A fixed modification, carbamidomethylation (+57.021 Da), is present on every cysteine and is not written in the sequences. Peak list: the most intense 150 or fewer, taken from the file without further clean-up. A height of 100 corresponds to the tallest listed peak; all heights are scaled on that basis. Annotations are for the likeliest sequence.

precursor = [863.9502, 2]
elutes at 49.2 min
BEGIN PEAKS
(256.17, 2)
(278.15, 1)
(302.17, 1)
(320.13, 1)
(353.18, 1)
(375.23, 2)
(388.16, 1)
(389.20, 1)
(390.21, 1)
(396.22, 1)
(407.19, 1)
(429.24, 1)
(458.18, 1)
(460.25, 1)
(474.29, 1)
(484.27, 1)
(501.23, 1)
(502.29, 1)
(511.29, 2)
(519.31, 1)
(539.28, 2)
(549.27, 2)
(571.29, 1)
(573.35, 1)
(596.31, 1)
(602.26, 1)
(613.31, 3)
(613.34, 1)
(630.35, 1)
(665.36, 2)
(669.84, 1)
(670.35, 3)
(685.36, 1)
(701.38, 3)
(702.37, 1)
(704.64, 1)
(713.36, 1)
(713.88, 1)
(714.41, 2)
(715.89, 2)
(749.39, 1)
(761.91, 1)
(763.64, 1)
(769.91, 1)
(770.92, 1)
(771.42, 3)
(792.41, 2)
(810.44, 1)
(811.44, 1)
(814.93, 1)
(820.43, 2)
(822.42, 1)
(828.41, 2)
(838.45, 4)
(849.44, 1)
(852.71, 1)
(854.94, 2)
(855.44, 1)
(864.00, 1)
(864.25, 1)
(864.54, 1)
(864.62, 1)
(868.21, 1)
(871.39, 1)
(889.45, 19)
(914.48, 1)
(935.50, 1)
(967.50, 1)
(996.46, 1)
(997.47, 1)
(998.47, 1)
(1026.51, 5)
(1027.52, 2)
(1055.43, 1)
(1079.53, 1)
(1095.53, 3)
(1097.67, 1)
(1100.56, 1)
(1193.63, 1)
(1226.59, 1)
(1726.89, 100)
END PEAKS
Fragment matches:
ion	m/z
y3	375.23
y7	792.41
y8	889.45
y9	1026.51
y10^2+	549.27
y11^2+	613.31
y12^2+	669.84
y13^2+	713.36
y14^2+	769.91
b3	302.17
b4	389.20
b5	502.29
b6	630.35
b7	701.38
b8	838.45
b9	935.50
b11	1079.53
b5-H2O	484.27
b8-H2O	820.43
a5	474.29
a8	810.44
parent-H2O^2+	854.94
parent	1726.89
a8 iso1	811.44
parent-H2O^2+ iso1	855.44
y9 iso1	1027.52
Best candidate: TSLSLQAHPGSLCSLR
Match probability: 90%
Not ruled out: none close
Chemical formula: C72H123N23O24S
Monoisotopic mass: 1725.8832 Da
Intensity explained: 72%
Measured neutral mass: 1725.886 Da

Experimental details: Digestion: trypsin. Which instrument? timsTOF Pro.